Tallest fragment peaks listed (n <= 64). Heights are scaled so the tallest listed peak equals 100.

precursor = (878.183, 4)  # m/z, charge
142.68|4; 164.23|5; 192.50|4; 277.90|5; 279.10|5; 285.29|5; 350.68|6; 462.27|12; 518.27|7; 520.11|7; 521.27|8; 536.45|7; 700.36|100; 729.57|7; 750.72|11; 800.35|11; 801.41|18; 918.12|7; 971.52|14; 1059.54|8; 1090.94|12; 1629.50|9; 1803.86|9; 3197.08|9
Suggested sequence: GAMPPAPVPPGTPAPPGPATM(+15.99)M(+15.99)PDGTLGLTPPTTER
Conf.: 25%
Runners-up: GAM(+15.99)PPAPVPPGTPAPPGPATM(+15.99)MPDGTLGLTPPTTER (prob. 15%); GAM(+15.99)PPAPVPPGTPAPPGPATMM(+15.99)PDGTLGLTPPTTER (prob. 15%)
The fragments leave the site open.
Precursor neutral mass: 3508.703 Da
Annotation (best match): 700.36 [y6], 801.41 [y7], 971.52 [y9], 462.27 [internal PPAPV], 521.27 [internal PPGTPA], 350.68 [y6++]

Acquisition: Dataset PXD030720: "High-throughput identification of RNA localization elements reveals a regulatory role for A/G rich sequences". Organism: Mus musculus. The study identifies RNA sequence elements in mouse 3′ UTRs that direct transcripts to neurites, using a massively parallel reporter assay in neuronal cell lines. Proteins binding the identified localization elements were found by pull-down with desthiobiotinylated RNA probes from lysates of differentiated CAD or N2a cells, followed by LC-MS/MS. Sample conditions: material: RNA pull-down eluate from differentiated neuronal cell lysate; extract: desthiobiotinylated RNA affinity purification. Proteins were cut into peptides with trypsin. Spectra from Q Exactive HF. Charge deconvolution was applied to those fragments whose charge was readable.